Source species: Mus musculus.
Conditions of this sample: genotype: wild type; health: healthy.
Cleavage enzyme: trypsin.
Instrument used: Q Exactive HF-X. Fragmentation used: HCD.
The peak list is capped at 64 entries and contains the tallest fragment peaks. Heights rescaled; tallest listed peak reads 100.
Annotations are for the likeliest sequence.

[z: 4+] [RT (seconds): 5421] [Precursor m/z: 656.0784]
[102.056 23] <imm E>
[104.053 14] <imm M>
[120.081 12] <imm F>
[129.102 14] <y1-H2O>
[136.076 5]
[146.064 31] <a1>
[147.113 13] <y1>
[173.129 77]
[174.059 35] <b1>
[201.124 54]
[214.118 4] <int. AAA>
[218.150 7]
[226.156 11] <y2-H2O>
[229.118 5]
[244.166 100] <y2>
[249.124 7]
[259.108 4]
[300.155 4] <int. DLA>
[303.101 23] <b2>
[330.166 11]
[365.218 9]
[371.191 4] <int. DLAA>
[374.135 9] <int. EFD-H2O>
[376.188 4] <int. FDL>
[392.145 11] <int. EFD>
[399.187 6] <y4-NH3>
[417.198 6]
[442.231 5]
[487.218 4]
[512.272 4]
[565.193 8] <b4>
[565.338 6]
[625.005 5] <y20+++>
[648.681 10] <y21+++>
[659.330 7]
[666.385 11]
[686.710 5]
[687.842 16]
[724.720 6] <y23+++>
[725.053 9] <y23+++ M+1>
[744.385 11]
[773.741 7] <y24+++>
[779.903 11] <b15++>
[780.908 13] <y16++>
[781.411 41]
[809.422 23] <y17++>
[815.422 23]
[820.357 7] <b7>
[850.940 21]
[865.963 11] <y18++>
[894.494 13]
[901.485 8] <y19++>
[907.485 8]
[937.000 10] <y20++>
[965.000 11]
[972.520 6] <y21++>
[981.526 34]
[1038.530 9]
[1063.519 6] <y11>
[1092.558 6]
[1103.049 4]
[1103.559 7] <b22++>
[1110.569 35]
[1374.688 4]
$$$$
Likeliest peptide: (+42.01)-MEFDLAAALGPGSKKPEGAGHVGDPK (prob. 90%)
PTMs: acetylation on the N-terminus
Calculated monoisotopic mass: 2620.2955 Da
Share of listed intensity explained: 50%
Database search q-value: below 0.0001
Neutral mass: 2620.284 Da
Stretches of unproven order: P11-K15, P16-V22, G23-D24
Looks chimeric with: SLESLDTSLFAK, charge 2, m/z 655.85; its peaks: b2 201.124, y2 218.150, b3 330.166, y3 365.218, b4 417.198, y5 565.338, y6 666.385, y7 781.411, y8 894.494, y9 981.526, y10 1110.569